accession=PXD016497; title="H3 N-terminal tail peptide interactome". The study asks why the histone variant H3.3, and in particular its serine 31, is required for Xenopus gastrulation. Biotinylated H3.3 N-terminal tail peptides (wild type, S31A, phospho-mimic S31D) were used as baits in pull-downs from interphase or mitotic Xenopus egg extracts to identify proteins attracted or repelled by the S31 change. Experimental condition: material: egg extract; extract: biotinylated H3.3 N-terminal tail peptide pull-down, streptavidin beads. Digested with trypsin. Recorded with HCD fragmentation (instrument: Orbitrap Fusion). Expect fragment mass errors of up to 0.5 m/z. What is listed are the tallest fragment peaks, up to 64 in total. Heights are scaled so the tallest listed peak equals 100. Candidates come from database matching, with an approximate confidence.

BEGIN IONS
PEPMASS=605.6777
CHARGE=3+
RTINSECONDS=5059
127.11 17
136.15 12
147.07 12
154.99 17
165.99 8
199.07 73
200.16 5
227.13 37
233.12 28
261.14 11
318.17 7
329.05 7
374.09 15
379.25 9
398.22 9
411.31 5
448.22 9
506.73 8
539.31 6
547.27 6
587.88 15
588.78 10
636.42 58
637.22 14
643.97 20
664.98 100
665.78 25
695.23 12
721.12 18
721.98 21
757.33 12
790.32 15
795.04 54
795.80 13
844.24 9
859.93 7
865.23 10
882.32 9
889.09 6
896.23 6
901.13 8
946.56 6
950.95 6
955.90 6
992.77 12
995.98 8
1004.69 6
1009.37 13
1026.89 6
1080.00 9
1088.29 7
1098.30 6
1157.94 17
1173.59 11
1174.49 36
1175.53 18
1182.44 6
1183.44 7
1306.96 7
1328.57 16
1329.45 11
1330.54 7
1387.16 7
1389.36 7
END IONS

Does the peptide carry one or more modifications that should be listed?
The answer is no.

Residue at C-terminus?
K = lysine.

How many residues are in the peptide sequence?
17 residues in total.

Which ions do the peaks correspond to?
y1+ = 147.07, a2+ = 199.07, b2+ = 227.13, b3+ = 374.09, y4+ = 448.22, y10++ = 539.31, y11++ = 587.88, y12++ = 636.42, y13++ = 664.98, y14++ = 721.12, y15++ = 795.04, y11+ = 1174.49, y11+ isotope = 1175.53, y13+ = 1328.57, y13+ isotope = 1329.45

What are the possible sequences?
IIFIGPPSSAIRDMGIK (confidence 99%)

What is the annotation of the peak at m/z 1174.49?
m/z 1174.49: y11+, the last 11 residues (PSSAIRDMGIK), charge 1+.